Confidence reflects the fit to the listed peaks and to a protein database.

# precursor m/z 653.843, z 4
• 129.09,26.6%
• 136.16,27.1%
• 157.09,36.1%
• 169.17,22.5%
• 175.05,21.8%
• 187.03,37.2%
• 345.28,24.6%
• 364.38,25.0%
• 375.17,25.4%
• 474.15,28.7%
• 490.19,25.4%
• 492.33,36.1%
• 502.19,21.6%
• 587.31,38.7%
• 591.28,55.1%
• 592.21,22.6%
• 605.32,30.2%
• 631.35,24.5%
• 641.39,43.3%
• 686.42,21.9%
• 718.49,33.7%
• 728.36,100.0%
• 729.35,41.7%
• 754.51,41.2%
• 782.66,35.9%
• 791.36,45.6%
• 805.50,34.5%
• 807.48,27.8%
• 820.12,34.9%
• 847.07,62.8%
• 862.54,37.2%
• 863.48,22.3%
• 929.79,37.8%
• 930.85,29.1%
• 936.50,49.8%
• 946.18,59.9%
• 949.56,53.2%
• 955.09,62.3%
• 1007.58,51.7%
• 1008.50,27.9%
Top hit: ELRLEIPVSRLEQEESLTDAER
Confidence in the match: almost certain, 99%
Molecular formula: C110H186N32O41
Share of listed intensity explained: 43%
From protein: Tight junction-associated protein 1 (Tjap1, Q9DCD5)
Position in protein: 20-41
Precursor neutral mass: 2611.343 Da
Residues the ladder does not order: E1-E5, P7-E12, A20-E21
Annotation: 157.09 y1-H2O+, 175.05 y1+, 375.17 y3+, 490.19 y4+, 591.28 y5+, 592.21 y5+ isotope, 641.39 b5+, 686.42 y6-H2O+, 718.49 b12++, 754.51 b6+, 782.66 b13++, 791.36 y7+, 847.07 b14++, 929.79 y16++, 946.18 b16-H2O++, 955.09 b16++

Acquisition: Taxonomy: Mus musculus. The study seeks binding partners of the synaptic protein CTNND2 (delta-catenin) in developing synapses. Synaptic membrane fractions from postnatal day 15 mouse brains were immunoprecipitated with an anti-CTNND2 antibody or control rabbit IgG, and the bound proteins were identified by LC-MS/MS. Sample details: strain: Swiss; material: brain synaptic membrane fraction; time: postnatal day 15. For digestion, trypsin was used. Spectra were recorded on Orbitrap Fusion using HCD fragmentation. Low-resolution MS/MS; allow 0.5 m/z on fragment masses.